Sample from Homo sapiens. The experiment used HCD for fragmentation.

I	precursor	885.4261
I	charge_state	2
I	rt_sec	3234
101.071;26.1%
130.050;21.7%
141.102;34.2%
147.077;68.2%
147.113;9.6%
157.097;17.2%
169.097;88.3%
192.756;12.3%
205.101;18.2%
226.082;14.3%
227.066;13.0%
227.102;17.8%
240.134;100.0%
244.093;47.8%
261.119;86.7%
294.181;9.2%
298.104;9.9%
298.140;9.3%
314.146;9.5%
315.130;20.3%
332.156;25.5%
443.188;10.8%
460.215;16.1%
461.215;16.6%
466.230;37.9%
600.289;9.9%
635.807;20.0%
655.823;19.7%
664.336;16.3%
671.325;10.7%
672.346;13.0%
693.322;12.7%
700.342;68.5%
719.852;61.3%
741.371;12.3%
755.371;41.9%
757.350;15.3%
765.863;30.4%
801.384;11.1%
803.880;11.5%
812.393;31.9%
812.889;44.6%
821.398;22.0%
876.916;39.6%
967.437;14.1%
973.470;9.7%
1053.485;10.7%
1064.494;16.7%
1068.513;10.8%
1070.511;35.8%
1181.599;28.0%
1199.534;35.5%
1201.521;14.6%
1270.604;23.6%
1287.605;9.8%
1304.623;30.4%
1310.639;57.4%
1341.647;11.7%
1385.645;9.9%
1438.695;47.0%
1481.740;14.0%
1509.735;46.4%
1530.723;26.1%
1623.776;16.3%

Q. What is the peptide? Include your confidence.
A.
- PAAPEPHPSPSLEQANQ | 0.99

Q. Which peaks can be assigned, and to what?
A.
mz,ion
101.071,immonium Q
130.050,y1-NH3
141.102,a2
147.077,y1
169.097,b2
227.102,PE internal
240.134,b3
244.093,y2-NH3
261.119,y2
298.140,APE internal
314.146,y3-H2O
315.130,y3-NH3
332.156,y3
443.188,y4-NH3
460.215,y4
461.215,PEPH internal
466.230,b5
655.823,b13²⁺
672.346,a7
700.342,b7
719.852,b14²⁺
755.371,b15²⁺
757.350,y14-NH3²⁺
765.863,y14²⁺
801.384,y15²⁺
803.880,b16-NH3²⁺
812.393,b16²⁺
812.889,b16²⁺ isotope
876.916,parent-NH3²⁺
1053.485,y10-NH3
1068.513,b11
1070.511,y10
1181.599,b12
1287.605,y12-NH3
1304.623,y12
1310.639,b13
1438.695,b14
1481.740,a15
1509.735,b15
1530.723,y14
1623.776,b16